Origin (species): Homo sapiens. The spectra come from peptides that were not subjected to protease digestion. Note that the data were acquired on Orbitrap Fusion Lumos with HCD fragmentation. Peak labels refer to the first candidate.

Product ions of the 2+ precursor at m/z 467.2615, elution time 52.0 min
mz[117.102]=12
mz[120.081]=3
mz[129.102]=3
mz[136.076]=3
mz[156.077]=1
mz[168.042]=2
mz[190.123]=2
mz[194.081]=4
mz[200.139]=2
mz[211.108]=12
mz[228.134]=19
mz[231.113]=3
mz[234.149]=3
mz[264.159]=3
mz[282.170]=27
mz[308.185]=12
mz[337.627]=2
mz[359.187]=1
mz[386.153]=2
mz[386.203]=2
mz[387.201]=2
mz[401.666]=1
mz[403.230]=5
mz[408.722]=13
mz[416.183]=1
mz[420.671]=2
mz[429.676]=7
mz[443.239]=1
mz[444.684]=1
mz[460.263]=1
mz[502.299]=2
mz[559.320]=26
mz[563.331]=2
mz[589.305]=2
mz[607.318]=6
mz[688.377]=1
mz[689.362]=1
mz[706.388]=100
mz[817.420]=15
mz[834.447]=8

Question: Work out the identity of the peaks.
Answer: 120.081 imm. F, 200.139 a2, 211.108 b2-NH3, 228.134 b2, 386.203 y3-NH3, 403.230 y3, 408.722 b7(2+), 502.299 y4, 559.320 y5, 688.377 y6-H2O, 689.362 y6-NH3, 706.388 y6, 817.420 y7-NH3, 834.447 y7

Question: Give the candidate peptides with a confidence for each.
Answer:
1. VQFGVREV - confident, 99%